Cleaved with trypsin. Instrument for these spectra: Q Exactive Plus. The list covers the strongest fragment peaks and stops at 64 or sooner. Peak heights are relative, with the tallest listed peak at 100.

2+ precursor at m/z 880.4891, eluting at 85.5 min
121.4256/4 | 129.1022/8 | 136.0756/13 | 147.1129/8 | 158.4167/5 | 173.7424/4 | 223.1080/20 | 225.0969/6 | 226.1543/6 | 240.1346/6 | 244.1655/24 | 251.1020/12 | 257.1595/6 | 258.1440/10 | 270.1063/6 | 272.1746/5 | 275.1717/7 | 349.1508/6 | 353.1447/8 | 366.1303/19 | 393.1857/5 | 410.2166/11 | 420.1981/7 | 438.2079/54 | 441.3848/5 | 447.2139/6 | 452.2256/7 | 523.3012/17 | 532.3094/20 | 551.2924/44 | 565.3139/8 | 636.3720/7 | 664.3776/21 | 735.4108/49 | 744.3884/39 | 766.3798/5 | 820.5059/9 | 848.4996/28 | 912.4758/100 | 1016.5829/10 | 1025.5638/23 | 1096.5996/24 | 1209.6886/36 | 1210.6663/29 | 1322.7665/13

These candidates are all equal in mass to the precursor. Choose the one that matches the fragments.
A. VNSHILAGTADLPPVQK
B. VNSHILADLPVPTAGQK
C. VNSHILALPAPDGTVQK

Answer: C (VNSHILALPAPDGTVQK). Match counts for b and y ions: 10 for A, 10 for B and 15 for C.

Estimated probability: 0.99
Fragment matches:
y1-H2O 129.1022
y1 147.1129
int(SH) 225.0969
y2-H2O 257.1595
y2-NH3 258.1440
int(PDG) 270.1063
y2 275.1717
a4 410.2166
b4-H2O 420.1981
b4 438.2079
int(NSHI) 452.2256
a5 523.3012
y5 532.3094
b5 551.2924
b6 664.3776
b7 735.4108
y7 744.3884
a8 820.5059
b8 848.4996
y9 912.4758
b10 1016.5829
y10 1025.5638
y11 1096.5996
y12 1209.6886
b12-H2O 1210.6663
y13 1322.7665